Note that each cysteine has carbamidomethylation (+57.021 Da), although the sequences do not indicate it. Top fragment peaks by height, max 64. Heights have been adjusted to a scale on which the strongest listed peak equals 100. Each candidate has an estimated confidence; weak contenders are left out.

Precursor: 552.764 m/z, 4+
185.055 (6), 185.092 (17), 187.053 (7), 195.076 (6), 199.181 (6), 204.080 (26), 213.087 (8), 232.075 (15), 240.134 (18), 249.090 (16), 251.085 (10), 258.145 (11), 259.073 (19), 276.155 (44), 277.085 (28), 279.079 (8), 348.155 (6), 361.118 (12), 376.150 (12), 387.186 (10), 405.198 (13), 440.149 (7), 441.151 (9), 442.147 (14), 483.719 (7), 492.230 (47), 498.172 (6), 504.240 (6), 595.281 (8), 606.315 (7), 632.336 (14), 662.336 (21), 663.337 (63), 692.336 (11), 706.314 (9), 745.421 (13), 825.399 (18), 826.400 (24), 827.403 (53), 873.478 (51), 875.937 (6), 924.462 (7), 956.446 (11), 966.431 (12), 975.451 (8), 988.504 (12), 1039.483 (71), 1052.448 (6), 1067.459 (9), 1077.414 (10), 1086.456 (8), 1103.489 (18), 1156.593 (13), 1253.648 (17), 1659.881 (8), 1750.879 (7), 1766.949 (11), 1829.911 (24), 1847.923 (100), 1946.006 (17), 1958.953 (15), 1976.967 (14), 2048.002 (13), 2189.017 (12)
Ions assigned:
m/z 504.240: y4+
m/z 632.336: y5+
m/z 745.421: y6+
m/z 873.478: y8+
m/z 988.504: y9+
m/z 1156.593: y11+
m/z 1253.648: y12+
m/z 827.403: y15++
m/z 1750.879: y16+
m/z 875.937: y16++
m/z 1847.923: y17+
m/z 924.462: y17++
m/z 1976.967: y18+
m/z 2048.002: y19+
m/z 232.075: b2+
m/z 361.118: b3+
m/z 1052.448: b9+
m/z 1829.911: y17-H2O+
m/z 1958.953: y18-H2O+
m/z 204.080: a2+
m/z 595.281: internal-PPRDE
m/z 692.336: internal-PPRDEP
Rank 1: CAEPPRDEPPADGALKRAEE [0.99]
Calculated monoisotopic mass: 2207.0277 Da
Intensity explained: 40%
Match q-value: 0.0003
Organism: Homo sapiens
Residues whose order the peaks leave open: R6-E8, P10-A11, G13-A14, R17-E20

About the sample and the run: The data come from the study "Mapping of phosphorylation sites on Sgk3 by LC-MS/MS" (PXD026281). Species sampled: Homo sapiens. Protease: Glu-C. Instrument of acquisition: Q Exactive. The peak lists were processed by MaxQuant, which moves fragments of known charge to their 1+ m/z.